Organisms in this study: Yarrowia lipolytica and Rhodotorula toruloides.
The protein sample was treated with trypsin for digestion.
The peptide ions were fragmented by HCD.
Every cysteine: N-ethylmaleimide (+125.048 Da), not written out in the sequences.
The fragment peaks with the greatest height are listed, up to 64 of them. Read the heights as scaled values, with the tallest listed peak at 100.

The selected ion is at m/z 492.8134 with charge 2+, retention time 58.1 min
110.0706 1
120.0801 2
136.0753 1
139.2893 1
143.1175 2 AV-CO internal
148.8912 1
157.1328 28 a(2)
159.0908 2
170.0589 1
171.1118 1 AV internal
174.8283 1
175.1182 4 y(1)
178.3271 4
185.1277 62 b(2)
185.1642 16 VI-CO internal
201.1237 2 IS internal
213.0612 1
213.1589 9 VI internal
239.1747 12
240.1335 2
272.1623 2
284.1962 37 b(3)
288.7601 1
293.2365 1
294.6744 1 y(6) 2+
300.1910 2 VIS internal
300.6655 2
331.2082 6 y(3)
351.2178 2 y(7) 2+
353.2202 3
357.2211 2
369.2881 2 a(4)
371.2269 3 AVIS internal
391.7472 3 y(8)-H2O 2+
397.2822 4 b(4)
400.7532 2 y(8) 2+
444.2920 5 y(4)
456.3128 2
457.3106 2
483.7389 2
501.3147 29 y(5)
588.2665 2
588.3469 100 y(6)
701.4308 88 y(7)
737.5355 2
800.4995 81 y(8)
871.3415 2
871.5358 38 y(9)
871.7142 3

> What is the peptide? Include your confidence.
#1 IAVISGIGVR, probability 99%

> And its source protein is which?
Elongator complex protein 3 (FGENESH: predicted gene_7.82, A0A0K3CKV5, Rhodotorula toruloides), residues 519 to 528; the same sequence is also encoded elsewhere (other genes: 3).

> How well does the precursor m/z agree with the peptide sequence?
-0.5 ppm, based on a calculated m/z of 492.8137.